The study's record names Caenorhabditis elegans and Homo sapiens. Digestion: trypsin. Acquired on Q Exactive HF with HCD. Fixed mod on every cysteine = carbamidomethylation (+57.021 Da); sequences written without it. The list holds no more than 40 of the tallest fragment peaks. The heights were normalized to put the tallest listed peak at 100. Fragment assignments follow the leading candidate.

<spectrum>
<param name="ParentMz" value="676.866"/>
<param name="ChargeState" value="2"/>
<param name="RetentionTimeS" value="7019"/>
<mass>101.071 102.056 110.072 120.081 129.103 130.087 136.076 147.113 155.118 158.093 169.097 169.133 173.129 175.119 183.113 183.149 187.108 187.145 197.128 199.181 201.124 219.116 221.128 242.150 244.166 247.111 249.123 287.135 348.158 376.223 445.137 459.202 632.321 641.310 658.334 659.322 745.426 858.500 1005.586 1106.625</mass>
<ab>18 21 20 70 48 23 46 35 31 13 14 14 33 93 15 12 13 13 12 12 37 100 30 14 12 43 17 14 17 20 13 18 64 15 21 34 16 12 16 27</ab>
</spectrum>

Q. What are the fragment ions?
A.
147.113 y1 +K
376.223 y4 +SAA
745.426 y7 +QQI
858.500 y8 +L
1005.586 y9 +F
1106.625 y10 +T
247.111 b2 +M(+15.99)V
348.158 b3 +T
129.103 y1-H2O
130.087 y1-NH3
201.124 y2-NH3
183.113 b2-CH4SO
219.116 a2
101.071 imm(Q)
120.081 imm(F)

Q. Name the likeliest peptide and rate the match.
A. M(+15.99)VTFLQQISAAK
Confidence in the match: almost certain

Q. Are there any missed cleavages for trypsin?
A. Count: 0.